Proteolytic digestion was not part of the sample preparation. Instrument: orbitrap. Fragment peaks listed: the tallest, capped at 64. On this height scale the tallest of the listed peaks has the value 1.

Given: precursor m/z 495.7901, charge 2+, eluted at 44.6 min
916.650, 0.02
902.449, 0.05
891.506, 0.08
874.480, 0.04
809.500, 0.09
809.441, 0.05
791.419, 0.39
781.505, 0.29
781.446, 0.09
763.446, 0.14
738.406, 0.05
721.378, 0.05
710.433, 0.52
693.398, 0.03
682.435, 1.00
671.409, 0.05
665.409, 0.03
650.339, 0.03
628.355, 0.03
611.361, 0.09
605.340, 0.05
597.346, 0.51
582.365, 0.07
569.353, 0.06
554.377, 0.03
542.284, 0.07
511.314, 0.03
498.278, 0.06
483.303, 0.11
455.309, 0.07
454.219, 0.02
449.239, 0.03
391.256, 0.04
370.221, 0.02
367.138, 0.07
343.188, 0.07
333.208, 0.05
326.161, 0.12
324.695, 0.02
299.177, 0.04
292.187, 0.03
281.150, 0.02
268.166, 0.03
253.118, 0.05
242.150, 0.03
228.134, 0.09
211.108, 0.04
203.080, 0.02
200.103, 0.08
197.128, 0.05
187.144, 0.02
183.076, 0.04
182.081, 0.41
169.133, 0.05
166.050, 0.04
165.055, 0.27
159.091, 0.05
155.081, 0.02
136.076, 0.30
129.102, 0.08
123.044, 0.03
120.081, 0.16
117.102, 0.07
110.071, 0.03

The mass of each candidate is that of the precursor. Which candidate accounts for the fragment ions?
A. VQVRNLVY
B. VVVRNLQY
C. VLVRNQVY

A (VQVRNLVY). b and y ions matched in the spectrum: 10 for A, 3 for B and 6 for C.

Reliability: 0.99
Fragment annotation: 682.435 -> a6; 710.433 -> b6; 597.346 -> b5; 182.081 -> y1; 136.076 -> immonium Y; 781.505 -> a7; 763.446 -> y6; 483.303 -> b4; 228.134 -> b2; 809.500 -> b7; 891.506 -> y7; 455.309 -> a4; 569.353 -> a5; 498.278 -> int QVRN; 211.108 -> b2-NH3; 874.480 -> y7-NH3; 299.177 -> b5++; 693.398 -> b6-NH3; 281.150 -> y2; 370.221 -> int VRN
Likely co-fragmented peptide: AQWRPVAY, 2+, precursor 495.76. Ions: 200.103 -> b2; 253.118 -> y2; 449.239 -> y4; 542.284 -> b4; 605.340 -> y5; 738.406 -> b6; 791.419 -> y6; 809.441 -> b7